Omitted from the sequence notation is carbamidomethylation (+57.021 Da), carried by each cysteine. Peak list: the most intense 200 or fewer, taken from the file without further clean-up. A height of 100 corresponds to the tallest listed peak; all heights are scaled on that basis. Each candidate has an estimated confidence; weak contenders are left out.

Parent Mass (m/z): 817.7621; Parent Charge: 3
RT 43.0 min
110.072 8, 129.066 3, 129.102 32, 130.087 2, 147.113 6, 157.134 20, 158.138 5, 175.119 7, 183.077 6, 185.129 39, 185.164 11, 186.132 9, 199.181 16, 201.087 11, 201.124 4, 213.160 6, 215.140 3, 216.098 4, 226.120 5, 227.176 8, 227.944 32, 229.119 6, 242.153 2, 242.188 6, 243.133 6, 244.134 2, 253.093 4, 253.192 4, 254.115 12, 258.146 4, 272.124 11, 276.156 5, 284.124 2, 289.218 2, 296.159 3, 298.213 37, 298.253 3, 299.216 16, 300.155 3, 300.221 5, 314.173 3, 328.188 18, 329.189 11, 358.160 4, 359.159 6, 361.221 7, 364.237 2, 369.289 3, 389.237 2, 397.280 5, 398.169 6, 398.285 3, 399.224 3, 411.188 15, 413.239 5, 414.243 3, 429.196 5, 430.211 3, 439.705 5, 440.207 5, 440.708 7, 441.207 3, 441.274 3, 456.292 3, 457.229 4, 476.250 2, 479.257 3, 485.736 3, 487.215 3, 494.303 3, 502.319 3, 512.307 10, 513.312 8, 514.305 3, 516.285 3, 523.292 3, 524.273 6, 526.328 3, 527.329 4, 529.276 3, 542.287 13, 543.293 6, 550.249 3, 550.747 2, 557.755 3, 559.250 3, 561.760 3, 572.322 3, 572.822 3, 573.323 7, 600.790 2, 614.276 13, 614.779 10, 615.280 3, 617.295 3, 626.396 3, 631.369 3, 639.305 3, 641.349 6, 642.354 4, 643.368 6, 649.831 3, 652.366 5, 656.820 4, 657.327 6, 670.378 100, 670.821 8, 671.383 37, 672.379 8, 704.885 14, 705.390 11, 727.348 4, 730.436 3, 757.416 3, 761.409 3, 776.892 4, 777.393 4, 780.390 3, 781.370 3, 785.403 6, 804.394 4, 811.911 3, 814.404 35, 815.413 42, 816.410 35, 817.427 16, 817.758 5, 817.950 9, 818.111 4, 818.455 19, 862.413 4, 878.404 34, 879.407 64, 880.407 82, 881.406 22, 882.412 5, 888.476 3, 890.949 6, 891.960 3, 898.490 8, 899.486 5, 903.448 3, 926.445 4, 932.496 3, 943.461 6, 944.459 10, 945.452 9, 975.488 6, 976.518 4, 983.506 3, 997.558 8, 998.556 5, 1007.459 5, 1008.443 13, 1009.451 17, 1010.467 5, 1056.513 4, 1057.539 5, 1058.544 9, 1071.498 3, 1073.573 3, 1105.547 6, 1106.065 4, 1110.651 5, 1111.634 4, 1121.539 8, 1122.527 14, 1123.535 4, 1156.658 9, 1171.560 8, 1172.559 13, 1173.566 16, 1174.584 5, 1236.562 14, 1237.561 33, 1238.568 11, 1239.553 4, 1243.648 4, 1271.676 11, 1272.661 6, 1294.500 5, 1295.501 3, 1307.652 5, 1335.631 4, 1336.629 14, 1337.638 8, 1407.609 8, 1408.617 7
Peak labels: y1 +K (147.113) | y2 +E (276.156) | y3 +I (389.237) | y4 +L (502.319) | y5 +E (631.369) | y6 +V (730.436) | y11 (1307.652) | y16^2+ (888.476) | y20^2+ (1105.547) | b2 +LK (242.188) | b8 (804.394) | b9 +K (932.496) | b10^2+ +L (523.292) | b11^2+ +V (572.822) | b18^2+ (975.488) | y1-H2O (129.102) | y1-NH3 (130.087) | y2-H2O (258.146) | y11-CH4SO (1243.648)
Peptide: LKATM[+15.9949]DAGKLVSDEM[+15.9949]VVELIEK (confidence 90%)
Mods: oxidation on M5 and oxidation on M15 | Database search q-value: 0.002
Another precursor seems to contribute: AILVDLEPGTM[+15.9949]DSVR [z=2] - y1 (175.119) | b2 (185.129) | b3 (298.213) | y3 (361.221) | b4 (397.280) | y4 (476.250) | b5 (512.307) | y8 (878.404)

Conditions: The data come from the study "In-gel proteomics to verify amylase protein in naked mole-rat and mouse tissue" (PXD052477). The study covers Mus musculus and Heterocephalus glaber. Sample conditions: extract: in-gel tryptic digest. The digest was prepared with trypsin. Instrument and fragmentation method: Orbitrap Exploris 480, HCD.